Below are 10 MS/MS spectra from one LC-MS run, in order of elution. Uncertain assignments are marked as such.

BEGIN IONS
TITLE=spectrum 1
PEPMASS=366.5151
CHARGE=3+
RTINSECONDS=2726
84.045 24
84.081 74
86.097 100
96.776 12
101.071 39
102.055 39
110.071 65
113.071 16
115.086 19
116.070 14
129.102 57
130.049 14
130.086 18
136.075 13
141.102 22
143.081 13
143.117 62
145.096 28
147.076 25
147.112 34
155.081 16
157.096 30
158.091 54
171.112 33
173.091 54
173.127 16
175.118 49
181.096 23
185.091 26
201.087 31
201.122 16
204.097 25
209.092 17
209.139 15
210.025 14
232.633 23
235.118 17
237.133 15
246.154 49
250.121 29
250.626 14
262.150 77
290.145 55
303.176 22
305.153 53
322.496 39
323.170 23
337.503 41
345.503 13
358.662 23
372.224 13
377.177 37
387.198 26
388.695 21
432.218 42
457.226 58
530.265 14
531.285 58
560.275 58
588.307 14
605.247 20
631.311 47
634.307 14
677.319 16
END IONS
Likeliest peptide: SPHVDK(+57.02)DSR, possible, 60%; SPHVD(+57.02)KDSR, unlikely, 10%
Assigned peaks (best match):
H immonium 110.071
a2 157.096
y1-NH3 158.091
y1 175.118
b2 185.091
y2 262.150
y7+++ 305.153
y8+++ 337.503
y3 377.177
y6++ 388.695
y7++ 457.226
y5 677.319

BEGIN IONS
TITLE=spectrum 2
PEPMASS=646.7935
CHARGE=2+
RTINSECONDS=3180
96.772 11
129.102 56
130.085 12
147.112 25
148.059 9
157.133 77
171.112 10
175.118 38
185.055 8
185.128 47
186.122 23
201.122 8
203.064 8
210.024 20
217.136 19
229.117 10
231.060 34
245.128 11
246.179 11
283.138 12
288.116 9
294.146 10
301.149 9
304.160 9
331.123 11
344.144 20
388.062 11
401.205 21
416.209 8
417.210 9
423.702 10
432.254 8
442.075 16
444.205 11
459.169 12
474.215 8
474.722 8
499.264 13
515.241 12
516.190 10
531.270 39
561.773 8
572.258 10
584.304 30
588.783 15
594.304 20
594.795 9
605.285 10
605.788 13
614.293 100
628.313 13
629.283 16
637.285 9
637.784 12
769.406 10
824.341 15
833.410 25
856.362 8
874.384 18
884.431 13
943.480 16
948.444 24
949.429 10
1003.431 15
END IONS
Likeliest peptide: DDLDGKPEQM(+15.99)K isolated at M+1, confident, 99%
Assigned peaks:
y1-H2O 129.102
y1-NH3 130.085
y1 147.112
a2 203.064
b2 231.060
y2 294.146
int. DGK 301.149
b3 344.144
y7++ 417.210
b4 459.169
y8++ 474.722
y9-CH4SO++ 499.264
b5 516.190
y9++ 531.270
y5-CH4SO 584.304
y10++ 588.783
parent-CH4SO++ 614.293
parent-H2O++ 637.285
parent-NH3++ 637.784
y7 833.410
y8 948.444

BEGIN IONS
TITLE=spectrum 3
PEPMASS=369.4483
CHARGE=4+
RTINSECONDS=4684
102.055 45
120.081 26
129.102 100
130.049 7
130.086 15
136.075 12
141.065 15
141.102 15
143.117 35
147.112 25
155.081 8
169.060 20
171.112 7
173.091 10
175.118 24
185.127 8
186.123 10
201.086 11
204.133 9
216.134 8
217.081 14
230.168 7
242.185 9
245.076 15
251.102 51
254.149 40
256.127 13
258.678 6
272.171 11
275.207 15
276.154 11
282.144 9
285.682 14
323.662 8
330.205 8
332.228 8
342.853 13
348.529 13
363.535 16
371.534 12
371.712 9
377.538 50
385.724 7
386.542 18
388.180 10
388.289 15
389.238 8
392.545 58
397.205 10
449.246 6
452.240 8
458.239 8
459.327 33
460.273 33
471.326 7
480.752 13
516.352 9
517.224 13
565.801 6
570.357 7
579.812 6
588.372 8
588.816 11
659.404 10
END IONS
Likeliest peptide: EGISK(+57.02)DEAEALKK, possible, 40%; EGISKDE(+57.02)AEALKK, unlikely, 15%; EGISKD(+57.02)EAEALKK, unlikely, 10%; (+57.02)-EGISKDEAEALKK, unlikely, 5%
Assigned peaks (best match):
a1 102.055
y1-H2O 129.102
y1-NH3 130.086
y1 147.112
b2-H2O 169.060
y4++ 230.168
y2 275.207
b3-H2O 282.144
y5-H2O++ 285.682
y6++ 330.205
y9+++ 363.535
y7-H2O++ 385.724
int. SK(+57.02)D 388.180
y3 388.289
y10+++ 392.545
y12+++ 449.246
y8++ 452.240
y4 459.327
int. SK(+57.02)DE 517.224
y5-H2O 570.357
y5 588.372
y6 659.404

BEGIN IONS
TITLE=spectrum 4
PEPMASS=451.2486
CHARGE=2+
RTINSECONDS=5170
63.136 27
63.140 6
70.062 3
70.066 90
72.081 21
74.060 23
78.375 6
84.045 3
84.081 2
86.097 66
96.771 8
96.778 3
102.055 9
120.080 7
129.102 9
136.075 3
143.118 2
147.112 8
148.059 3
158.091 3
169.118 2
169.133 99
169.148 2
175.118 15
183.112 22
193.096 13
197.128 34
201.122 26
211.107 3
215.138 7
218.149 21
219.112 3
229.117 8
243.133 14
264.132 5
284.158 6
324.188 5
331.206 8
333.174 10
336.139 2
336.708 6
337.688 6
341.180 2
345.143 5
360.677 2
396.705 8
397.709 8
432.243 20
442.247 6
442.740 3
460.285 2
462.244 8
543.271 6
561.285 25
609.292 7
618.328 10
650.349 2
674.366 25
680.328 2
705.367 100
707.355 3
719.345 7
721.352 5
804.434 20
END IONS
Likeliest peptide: PVSGVMVGR, confident, 99%
Assigned peaks:
P immonium 70.066
V immonium 72.081
y1-NH3 158.091
a2 169.133
y1 175.118
b2 197.128
b3 284.158
y3 331.206
b4 341.180
y4 462.244
y7 705.367
y8 804.434

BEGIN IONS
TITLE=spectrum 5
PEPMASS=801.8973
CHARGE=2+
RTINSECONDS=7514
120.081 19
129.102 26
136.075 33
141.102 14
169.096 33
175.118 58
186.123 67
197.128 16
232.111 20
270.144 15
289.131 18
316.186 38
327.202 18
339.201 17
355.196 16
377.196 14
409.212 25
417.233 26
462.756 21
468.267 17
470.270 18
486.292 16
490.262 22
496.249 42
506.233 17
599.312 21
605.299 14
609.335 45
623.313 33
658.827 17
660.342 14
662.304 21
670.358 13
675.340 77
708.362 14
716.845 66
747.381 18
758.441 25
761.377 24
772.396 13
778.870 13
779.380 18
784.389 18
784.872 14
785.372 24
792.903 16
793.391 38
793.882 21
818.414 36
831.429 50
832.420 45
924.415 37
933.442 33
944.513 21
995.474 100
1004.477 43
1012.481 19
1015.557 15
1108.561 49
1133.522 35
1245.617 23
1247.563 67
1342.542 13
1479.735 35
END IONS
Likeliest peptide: GLK(+57.02)NEADAAAVEAMR, likely, 70%
Assigned peaks:
y1 175.118
y2-NH3 289.131
b3-NH3 339.201
y3 377.196
b4 470.270
y4 506.233
b5 599.312
y5 605.299
b6 670.358
y13++ 716.845
y7 747.381
b7 785.372
parent-NH3++ 793.391
y8 818.414
y9 933.442
y10 1004.477
y11 1133.522
y12 1247.563

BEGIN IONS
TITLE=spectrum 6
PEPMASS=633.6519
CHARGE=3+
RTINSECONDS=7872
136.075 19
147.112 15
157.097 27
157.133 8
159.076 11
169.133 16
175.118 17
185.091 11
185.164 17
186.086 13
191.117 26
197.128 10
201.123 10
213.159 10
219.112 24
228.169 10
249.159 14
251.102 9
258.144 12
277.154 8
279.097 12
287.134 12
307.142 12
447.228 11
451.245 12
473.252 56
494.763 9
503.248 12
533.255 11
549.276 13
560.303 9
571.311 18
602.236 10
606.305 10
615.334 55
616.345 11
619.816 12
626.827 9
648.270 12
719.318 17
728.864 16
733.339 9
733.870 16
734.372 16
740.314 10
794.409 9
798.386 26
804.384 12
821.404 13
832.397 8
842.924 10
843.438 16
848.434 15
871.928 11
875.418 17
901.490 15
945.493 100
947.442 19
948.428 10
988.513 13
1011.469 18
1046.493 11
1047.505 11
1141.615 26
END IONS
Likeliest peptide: GVTGQADEPVPGK(+57.02)WIC(+57.02)K, likely, 75%
Assigned peaks:
y1 147.112
b2 157.097
b3 258.144
int. TGQ 287.134
y2 307.142
y7++ 473.252
y9++ 571.311
y4 606.305
y10-H2O++ 626.827
y12++ 728.864
b8-H2O 740.314
y14++ 821.404
y6 848.434
y15++ 871.928
y7 945.493
y9 1141.615

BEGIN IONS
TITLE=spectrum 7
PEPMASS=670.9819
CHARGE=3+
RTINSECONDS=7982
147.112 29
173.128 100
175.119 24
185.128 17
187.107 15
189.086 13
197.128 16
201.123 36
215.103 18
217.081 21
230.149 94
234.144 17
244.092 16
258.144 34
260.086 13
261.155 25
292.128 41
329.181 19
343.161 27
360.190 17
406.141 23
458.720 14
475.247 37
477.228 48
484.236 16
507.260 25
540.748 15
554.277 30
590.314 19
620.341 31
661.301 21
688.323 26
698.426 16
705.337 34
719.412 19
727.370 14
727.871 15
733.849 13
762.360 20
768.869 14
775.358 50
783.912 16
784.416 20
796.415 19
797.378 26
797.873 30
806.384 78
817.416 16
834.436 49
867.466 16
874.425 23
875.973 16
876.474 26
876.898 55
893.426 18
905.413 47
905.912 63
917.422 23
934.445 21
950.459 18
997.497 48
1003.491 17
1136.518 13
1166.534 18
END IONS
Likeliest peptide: SLSEAGNK(+58.01)YEVSGFSYSK, likely, 70%
Assigned peaks:
y1 147.112
a2 173.128
b2 201.123
y2 234.144
int. SGF 292.128
y4 484.236
y6 688.323
y12++ 733.849
y13++ 762.360
y7 775.358
y14++ 797.873
y8 874.425
y16++ 905.912
y9 1003.491
y10 1166.534

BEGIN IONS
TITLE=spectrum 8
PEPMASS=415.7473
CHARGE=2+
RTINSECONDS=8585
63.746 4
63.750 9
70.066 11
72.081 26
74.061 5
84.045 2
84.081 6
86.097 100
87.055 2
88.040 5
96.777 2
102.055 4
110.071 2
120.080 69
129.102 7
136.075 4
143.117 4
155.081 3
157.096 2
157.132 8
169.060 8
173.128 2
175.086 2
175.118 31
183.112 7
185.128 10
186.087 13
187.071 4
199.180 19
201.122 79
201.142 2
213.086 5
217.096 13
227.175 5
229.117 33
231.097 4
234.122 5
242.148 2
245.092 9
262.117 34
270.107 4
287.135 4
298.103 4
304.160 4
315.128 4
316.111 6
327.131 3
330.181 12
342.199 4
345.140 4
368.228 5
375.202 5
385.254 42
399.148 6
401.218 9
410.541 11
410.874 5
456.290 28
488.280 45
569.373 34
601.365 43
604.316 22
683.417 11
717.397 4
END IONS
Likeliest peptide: FNLAPLR, confident, 98%
Assigned peaks:
P immonium 70.066
L/I immonium 86.097
N immonium 87.055
F immonium 120.080
int. LA-CO 157.132
y1 175.118
int. LA 185.128
a2 234.122
b2-NH3 245.092
b2 262.117
y3-NH3 368.228
b3 375.202
y3 385.254
y4 456.290
y5 569.373
y6 683.417

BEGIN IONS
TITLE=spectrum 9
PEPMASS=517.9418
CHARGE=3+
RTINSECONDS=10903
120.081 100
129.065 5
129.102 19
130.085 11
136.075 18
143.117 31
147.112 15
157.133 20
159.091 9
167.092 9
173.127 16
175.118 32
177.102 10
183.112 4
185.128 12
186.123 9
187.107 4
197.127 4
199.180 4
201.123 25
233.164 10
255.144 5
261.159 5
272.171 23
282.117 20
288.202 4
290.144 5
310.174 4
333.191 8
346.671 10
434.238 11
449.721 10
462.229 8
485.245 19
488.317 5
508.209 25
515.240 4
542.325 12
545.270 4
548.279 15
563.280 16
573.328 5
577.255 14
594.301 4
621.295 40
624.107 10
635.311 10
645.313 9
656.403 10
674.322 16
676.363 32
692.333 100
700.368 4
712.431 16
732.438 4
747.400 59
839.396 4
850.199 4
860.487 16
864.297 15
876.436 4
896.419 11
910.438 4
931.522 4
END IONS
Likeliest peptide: (+57.02)-HSPELAIALETWK, possible, 40%; H(+57.02)SPELAIALETWK, unlikely, 35%
Assigned peaks (best match):
y1-H2O 129.102
y1-NH3 130.085
y1 147.112
int. LA-CO 157.133
W immonium 159.091
a1 167.092
int. LA 185.128
b2 282.117
y2 333.191
b6++ 346.671
y3 434.238
b4 508.209
y4-H2O 545.270
y4 563.280
b5 621.295
b6-H2O 674.322
y5 676.363
b6 692.333
y6 747.400
y7 860.487
y8 931.522

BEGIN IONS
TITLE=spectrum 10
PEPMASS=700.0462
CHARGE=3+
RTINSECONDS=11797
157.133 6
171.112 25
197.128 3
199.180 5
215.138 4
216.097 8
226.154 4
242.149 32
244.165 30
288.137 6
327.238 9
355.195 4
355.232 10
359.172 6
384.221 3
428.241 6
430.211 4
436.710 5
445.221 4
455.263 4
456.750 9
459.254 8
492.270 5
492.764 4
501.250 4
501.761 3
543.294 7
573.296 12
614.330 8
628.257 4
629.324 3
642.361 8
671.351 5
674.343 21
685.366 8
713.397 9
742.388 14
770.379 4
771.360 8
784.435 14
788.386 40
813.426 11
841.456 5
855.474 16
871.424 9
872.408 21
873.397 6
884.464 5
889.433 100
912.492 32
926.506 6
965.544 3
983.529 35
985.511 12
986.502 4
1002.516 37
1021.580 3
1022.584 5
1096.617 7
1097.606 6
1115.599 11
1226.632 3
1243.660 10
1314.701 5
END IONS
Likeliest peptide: AVAIMK(+27.99)AAAGALITNTNSQPK, probable, 85%
Assigned peaks:
b2 171.112
int. IT-H2O 197.128
int. IT 215.138
int. TN 216.097
y2-H2O 226.154
b3 242.149
y2 244.165
int. MK(+27.99) 288.137
a4 327.238
y3-NH3 355.195
b4 355.232
int. MK(+27.99)A 359.172
b9++ 428.241
int. MK(+27.99)AA 430.211
y8-NH3++ 436.710
y8++ 445.221
b10++ 456.750
y4 459.254
b11++ 492.270
y9++ 501.761
y5 573.296
b6 642.361
y6 674.343
b7 713.397
y7-H2O 770.379
y7-NH3 771.360
b8 784.435
y7 788.386
b9 855.474
y8-H2O 871.424
y8-NH3 872.408
y8 889.433
b10 912.492
b11 983.529
y9 1002.516
b12 1096.617
y10 1115.599
y12-NH3 1226.632
y12 1243.660
y13 1314.701

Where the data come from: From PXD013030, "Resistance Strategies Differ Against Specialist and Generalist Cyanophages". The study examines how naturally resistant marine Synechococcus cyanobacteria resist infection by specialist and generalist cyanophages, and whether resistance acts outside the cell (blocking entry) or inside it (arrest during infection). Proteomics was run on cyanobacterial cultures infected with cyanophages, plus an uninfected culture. Sample details: organism: Synechococcus; treatment: cyanophage infection. enzyme=trypsin. Setup: Q Exactive, HCD.